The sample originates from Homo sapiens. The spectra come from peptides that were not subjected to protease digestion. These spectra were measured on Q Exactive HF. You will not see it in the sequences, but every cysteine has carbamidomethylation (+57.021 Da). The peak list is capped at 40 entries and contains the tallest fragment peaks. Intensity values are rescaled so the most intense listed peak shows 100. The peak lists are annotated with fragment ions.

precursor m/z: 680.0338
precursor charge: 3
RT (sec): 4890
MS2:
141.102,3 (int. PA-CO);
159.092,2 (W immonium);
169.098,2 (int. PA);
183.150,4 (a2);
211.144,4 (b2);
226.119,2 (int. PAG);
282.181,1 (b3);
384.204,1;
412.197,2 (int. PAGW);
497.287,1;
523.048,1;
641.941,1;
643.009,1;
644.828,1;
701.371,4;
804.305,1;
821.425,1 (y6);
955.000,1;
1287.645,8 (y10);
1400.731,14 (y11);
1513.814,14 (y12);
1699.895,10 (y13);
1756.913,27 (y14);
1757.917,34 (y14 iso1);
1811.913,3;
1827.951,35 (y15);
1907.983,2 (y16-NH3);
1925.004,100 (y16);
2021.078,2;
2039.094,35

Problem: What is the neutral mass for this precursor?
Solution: From (m/z − 1.00728) × 3 we get 2037.080 Da.

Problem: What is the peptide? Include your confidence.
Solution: LPAGWILSHLETYRRPE
Confidence: secure
Also possible: -